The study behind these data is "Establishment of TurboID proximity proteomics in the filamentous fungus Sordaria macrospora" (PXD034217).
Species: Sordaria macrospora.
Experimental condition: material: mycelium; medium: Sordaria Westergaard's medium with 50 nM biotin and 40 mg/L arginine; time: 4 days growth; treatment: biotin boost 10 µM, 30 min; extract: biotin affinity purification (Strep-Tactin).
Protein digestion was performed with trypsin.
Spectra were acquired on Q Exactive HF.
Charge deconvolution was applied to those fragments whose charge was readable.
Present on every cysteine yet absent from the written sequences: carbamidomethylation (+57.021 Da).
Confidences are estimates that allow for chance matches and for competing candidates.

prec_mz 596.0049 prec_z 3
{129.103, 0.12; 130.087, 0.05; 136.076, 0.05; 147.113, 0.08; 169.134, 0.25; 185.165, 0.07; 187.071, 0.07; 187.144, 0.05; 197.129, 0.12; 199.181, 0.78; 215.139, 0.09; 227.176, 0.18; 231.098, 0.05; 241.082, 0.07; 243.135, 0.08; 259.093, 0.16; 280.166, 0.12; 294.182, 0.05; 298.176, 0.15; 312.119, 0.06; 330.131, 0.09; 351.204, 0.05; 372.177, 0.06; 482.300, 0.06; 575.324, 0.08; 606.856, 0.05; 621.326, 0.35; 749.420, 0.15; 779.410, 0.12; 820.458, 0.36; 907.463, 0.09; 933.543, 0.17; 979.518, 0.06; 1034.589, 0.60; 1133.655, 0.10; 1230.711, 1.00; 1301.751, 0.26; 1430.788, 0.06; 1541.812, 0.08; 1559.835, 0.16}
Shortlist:
  IIEEAPVTIAKPT(fo)TFK (45%)
  IIEEAPVTIAKPTT(fo)FK (45%)
Observed mass: 1784.993 Da
Fragment ions under the best match:
m/z 129.10: y1-H2O
m/z 130.09: y1-NH3
m/z 147.11: y1
m/z 169.13: internal PV-CO
m/z 187.14: internal TI-CO
m/z 197.13: internal PV
m/z 199.18: a2
m/z 215.14: internal TI
m/z 227.18: b2
m/z 231.10: internal T(fo)T
m/z 241.08: internal EE-H2O
m/z 243.14: internal IE
m/z 259.09: internal EE
m/z 280.17: internal PVT-H2O
m/z 294.18: y2
m/z 298.18: internal PVT
m/z 312.12: internal EEA-H2O
m/z 330.13: internal EEA
m/z 372.18: internal IEE
m/z 482.30: internal PVTIA
m/z 606.86: y11-H2O++
m/z 621.33: y5
m/z 749.42: y6
m/z 820.46: y7
m/z 933.54: y8
m/z 1034.59: y9
m/z 1133.66: y10
m/z 1230.71: y11
m/z 1301.75: y12
m/z 1430.79: y13
m/z 1541.81: y14-H2O
m/z 1559.84: y14